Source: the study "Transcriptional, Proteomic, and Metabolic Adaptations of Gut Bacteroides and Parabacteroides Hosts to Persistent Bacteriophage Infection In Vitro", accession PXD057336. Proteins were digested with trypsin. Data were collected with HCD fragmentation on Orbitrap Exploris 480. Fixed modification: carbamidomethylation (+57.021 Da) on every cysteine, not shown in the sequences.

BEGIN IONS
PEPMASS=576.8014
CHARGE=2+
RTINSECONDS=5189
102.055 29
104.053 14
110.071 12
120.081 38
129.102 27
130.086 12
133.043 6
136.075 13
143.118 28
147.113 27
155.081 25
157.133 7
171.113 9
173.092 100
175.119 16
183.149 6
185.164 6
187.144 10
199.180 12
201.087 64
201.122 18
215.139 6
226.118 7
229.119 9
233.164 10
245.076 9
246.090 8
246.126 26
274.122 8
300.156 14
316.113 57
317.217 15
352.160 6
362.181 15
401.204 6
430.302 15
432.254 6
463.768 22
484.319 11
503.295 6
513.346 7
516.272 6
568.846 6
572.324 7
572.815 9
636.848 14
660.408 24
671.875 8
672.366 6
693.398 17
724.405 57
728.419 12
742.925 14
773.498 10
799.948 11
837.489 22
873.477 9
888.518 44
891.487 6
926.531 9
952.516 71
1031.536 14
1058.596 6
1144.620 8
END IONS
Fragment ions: y1 147.11, y3 317.22, y4 430.30, y6 724.41, y7 837.49, y8 952.52, b2 201.09, b3 316.11, y1-H2O 129.10, y1-NH3 130.09, y6-CH4SO 660.41, y8-CH4SO 888.52, a2 173.09, internal-LG-CO 143.12, internal-LG 171.11, internal-DL-CO 201.12, internal-DL 229.12, internal-ED 245.08, immonium E 102.06, immonium M 104.05, immonium F 120.08
Shortlist:
1. AEDLFM(+15.99)LGIK [secure, 99%]
Molecular formula: C52H85N11O16S
Calculated mass: 1151.5896 Da
Share of listed intensity explained: 61%
Cleavages seen: 6 of 9